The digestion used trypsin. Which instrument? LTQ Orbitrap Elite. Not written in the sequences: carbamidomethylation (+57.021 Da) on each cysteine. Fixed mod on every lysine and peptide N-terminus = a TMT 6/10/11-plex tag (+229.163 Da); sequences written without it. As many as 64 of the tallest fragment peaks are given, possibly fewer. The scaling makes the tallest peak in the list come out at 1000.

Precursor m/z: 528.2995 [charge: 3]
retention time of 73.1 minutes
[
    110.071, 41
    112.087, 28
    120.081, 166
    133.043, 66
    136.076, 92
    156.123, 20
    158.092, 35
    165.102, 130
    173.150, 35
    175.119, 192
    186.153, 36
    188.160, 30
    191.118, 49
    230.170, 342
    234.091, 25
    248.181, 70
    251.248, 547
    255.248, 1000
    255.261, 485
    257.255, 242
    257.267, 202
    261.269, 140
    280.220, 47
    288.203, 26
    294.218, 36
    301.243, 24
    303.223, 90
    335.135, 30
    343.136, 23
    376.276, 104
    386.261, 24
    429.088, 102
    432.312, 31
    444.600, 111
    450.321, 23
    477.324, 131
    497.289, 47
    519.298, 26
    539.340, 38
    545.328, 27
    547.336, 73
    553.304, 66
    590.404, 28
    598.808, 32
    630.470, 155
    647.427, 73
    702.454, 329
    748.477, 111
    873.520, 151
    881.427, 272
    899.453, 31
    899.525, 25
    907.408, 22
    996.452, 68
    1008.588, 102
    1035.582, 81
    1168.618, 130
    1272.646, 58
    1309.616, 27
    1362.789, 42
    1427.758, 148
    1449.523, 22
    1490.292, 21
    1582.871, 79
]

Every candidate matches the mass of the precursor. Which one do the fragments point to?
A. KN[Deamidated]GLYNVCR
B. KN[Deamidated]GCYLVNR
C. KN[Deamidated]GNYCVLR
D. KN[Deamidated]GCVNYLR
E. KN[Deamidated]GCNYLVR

(C)
b and y ions that find a matching peak: 5 for A, 5 for B, 8 for C, 6 for D and 6 for E.

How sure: 0.99
Peak identities: 175.12 y1; 288.20 y2; 881.43 y7; 996.45 y8; 294.22 b1++; 702.45 b2; 873.52 b4; 598.81 b6++; 158.09 y1-NH3; 1582.87 p; 112.09 imm R-NH3; 133.04 imm C(cam); 136.08 imm Y; 230.17 tag ion